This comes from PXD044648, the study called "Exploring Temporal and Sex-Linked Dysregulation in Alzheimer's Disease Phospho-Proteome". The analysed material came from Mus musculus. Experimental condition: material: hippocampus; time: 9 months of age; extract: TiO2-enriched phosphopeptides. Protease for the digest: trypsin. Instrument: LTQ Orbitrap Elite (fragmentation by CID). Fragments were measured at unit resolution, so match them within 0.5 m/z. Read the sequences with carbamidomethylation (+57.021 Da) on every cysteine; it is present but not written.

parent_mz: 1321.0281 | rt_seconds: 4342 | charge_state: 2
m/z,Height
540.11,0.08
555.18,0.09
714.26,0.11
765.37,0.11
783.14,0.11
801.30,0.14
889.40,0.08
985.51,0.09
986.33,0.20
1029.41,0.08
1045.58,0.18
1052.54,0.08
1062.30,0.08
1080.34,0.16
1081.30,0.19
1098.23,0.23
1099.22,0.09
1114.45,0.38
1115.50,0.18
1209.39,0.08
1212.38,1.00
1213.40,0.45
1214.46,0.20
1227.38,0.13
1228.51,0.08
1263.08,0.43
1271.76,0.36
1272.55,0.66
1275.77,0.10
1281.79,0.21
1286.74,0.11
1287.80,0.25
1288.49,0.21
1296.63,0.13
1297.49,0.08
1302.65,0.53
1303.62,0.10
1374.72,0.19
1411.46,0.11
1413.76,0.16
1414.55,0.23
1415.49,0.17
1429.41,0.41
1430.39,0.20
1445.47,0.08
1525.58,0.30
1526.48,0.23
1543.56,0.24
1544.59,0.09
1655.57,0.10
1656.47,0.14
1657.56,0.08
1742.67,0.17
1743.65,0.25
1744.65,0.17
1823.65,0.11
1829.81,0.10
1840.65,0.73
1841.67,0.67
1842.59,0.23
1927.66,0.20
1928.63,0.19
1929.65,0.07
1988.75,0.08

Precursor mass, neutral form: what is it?
The calculation (m/z − 1.00728) × 2 returns 2640.042 Da.

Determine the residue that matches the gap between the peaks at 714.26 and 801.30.
The gap is 87.04, which matches serine (S), residue mass 87.03.

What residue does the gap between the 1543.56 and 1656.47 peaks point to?
They sit 112.91 apart, and that matches leucine or isoleucine (L/I) (residue mass 113.08).

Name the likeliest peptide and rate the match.
1. SSCSEYSPSIESDPEGFEIS[+79.9663]PEK 99%

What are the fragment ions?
{"1212.38": "y10", "1840.65": "y16", "1841.67": "y16+i", "1213.40": "y10+i", "1429.41": "b13", "1114.45": "y10-H3PO4", "1271.76": "parent-H3PO4(2+)", "1525.58": "y13-H2O", "1743.65": "y15", "1543.56": "y13", "1098.23": "b10 or y9-NH3", "1414.55": "y12", "1430.39": "b13+i", "986.33": "y8", "1927.66": "y17", "1928.63": "y17+i", "1081.30": "b10-NH3", "1115.50": "y10-H3PO4+i", "1742.67": "y16-H3PO4", "1744.65": "y15+i", "1415.49": "y12+i", "1080.34": "b10-H2O", "801.30": "b7", "1656.47": "y14", "1227.38": "b11", "1411.46": "b13-H2O", "783.14": "b7-H2O", "1823.65": "y16-NH3", "714.26": "b6", "1655.57": "b15", "1829.81": "y17-H3PO4", "555.18": "y5-H3PO4", "1544.59": "y13+i", "1228.51": "b11+i", "1445.47": "y13-H3PO4", "1209.39": "b11-H2O", "540.11": "y4", "1988.75": "b18", "1657.56": "y14+i"}

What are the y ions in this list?
y4, y8, y10, y12, y13, y14, y15, y16 and y17.